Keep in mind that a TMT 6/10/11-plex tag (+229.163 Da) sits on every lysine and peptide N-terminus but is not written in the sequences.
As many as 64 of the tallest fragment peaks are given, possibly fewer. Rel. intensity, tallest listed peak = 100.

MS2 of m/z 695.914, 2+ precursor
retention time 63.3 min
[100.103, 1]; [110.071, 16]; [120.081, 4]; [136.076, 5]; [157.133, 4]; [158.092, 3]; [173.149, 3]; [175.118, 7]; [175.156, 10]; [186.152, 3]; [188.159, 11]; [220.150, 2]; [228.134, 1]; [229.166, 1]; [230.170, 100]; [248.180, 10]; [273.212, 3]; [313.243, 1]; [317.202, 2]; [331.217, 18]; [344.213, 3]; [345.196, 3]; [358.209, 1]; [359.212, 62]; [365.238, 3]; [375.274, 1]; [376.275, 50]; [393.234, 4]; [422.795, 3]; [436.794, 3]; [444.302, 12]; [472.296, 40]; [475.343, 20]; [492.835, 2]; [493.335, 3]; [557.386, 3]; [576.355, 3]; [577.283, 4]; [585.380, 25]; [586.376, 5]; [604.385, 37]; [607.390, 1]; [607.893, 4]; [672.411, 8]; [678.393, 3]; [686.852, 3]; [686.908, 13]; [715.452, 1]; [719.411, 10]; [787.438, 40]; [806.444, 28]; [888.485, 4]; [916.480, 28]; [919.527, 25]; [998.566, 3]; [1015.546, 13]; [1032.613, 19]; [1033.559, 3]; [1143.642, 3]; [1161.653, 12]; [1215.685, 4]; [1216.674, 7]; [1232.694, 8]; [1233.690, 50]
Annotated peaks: 376.275 [y(1) +K], 475.343 [y(2) +V], 604.385 [y(3) +E], 719.411 [y(4) +D], 806.444 [y(5) +S], 919.527 [y(6) +L], 1032.613 [y(7) +I], 359.212 [b(1) +E], 472.296 [b(2) +I], 585.380 [b(3) +L], 672.411 [b(4) +S], 787.438 [b(5) +D], 916.480 [b(6) +E], 1015.546 [b(7) +V], 586.376 [y(3)-H2O], 331.217 [a(1)], 444.302 [a(2)], 557.386 [a(3)], 888.485 [a(6)], 686.908 [parent-H2O(2+)], 230.170 [whole tag]
Possible sequences: {"EILSDEVK": "high, 99%"}
PTMs: only the fixed ones; Formula: C56[13C]8H109N11[15N]2O20; Theoretical neutral mass: 1389.8121 Da; Share of listed intensity explained: 72%; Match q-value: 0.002; Protein's organism: Plasmodium falciparum; Observed mass: 1389.813 Da

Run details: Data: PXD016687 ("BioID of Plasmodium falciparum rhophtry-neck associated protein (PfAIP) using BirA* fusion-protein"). The sample under study is from Plasmodium falciparum. The sample: material: schizont-infected erythrocytes; genotype: PfAIP-2xFKBP-GFP with mCherry-FRB-BirA* ligase; extract: streptavidin enrichment of biotinylated proteins; method: TMT labelling, nanoLC-MS/MS Q Exactive Plus, positive DDA; mixed samples: rapalog-treated and untreated. Digestion enzyme: trypsin.